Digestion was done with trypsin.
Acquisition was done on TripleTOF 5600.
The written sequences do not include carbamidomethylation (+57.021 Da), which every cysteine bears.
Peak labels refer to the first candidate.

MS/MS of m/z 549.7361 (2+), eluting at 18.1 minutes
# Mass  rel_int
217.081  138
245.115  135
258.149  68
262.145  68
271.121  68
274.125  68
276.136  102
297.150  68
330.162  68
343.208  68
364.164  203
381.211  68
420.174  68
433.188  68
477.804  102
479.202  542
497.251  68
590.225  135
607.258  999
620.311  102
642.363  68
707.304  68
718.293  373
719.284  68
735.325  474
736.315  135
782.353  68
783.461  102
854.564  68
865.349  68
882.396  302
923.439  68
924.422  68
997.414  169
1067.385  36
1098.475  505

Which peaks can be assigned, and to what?
479.202 [y4]; 607.258 [y5 +Q]; 735.325 [y6 +Q]; 882.396 [y7 +F]; 997.414 [y8 +D]; 217.081 [b2 +TD]; 590.225 [y5-17]; 718.293 [y6-17]; 865.349 [y7-17]; 433.188 [y7-17^2]; 276.136 [internal FQ]

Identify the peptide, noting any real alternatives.
TDFQQGCSR - 0.99

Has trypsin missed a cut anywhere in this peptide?
Count: 0.

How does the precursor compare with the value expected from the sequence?
From the calculated m/z, 549.7353, an error of +1.5 ppm follows.

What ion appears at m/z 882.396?
m/z: 882.396 | Ion: y7 | Description: the last 7 residues (FQQGCSR), charge 1+

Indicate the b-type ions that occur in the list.
b2.